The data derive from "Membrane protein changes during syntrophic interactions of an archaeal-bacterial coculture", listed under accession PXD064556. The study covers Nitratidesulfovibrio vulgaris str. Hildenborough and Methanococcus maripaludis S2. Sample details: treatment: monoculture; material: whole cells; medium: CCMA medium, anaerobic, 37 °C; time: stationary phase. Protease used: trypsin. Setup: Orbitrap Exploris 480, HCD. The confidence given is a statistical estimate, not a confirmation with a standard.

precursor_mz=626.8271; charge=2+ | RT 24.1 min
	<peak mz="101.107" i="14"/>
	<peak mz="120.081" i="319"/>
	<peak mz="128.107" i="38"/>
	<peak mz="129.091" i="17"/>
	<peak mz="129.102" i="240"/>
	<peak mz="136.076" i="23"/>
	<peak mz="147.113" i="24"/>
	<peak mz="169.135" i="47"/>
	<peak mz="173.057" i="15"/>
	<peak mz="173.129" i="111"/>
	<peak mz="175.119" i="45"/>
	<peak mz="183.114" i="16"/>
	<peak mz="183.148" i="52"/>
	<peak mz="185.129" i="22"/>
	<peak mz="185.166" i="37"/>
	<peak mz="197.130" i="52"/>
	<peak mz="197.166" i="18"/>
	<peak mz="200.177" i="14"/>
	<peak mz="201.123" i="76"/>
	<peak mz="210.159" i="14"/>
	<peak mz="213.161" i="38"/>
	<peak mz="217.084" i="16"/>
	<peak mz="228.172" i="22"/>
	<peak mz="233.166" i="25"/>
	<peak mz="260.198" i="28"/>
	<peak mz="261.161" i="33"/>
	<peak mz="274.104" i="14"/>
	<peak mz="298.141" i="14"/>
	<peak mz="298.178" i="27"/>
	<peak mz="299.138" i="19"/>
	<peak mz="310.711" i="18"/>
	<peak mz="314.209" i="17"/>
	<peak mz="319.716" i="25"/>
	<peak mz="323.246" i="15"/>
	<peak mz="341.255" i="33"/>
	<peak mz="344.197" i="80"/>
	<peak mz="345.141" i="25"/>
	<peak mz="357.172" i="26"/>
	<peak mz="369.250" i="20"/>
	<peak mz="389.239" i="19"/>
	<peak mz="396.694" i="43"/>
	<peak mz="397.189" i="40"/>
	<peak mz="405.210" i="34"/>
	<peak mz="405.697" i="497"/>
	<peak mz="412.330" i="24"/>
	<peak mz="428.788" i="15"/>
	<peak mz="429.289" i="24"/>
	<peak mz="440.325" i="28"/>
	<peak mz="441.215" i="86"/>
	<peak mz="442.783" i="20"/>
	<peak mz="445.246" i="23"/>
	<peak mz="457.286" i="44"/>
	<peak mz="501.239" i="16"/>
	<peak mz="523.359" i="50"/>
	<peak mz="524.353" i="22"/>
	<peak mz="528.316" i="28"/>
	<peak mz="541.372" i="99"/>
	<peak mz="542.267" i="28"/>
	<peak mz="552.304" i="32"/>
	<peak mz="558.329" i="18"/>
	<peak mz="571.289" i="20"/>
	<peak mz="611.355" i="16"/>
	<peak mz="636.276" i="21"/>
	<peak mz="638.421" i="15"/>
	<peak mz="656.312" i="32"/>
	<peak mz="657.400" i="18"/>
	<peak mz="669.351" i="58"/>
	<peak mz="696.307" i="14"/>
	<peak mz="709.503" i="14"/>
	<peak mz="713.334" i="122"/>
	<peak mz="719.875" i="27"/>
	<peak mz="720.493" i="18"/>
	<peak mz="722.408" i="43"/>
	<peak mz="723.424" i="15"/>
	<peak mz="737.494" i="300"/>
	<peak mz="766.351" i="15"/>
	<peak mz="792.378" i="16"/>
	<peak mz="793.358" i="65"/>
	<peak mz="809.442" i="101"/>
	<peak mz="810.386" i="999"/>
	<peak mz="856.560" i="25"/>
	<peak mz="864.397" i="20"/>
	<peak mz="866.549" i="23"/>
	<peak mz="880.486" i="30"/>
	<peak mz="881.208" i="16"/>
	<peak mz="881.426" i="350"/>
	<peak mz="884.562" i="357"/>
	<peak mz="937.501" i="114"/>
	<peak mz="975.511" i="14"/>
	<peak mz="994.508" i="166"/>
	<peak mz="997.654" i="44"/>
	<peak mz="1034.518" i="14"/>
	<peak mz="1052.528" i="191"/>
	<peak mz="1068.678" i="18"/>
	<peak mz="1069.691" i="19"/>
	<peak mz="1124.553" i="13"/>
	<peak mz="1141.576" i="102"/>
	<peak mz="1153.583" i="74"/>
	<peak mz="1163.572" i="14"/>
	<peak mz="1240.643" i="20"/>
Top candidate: VTDGASGLYELK
Estimated confidence: fairly confident, 90%
Close rivals: n/a
Molecular formula: C55H89N13O20 | Theoretical neutral mass: 1251.6347 Da | Explained intensity: 18% | Cleavages seen: 10 of 11 | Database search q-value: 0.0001 | Protein match: 5-amino-6-(D-ribitylamino)uracil--L-tyrosine 4-hydroxyphenyl transferase 2 (cofH2, Q6M160) | Position in protein: 261-272 | Taxon: Methanococcus maripaludis | Residues whose order the peaks leave open: G7-L8
Fragment annotation:
imm. K	101.107
y1-H2O+	129.102
imm. Y	136.076
y1+	147.113
a2+	173.129
b2-H2O+	183.114
b2+	201.123
y2+	260.198
b3-H2O+	298.141
y3+	389.239
y4+	552.304
y6+	722.408
y7+	809.442
y8+	880.486
y9+	937.501
y10-H2O+	1034.518
y10+	1052.528
y11+	1153.583
Likely also present: KVIVTPVFLAPGNHTER [z=3] - y1+ 175.119, b2+ 228.172, b3+ 341.255, y3+ 405.210, b4+ 440.325, b5+ 541.372, y4+ 542.267, b6+ 638.421, y5+ 656.312, y6+ 713.334, b7+ 737.494, y7+ 810.386, y8+ 881.426, b8+ 884.562, y9+ 994.508, b10+ 1068.678, y10+ 1141.576, y11+ 1240.643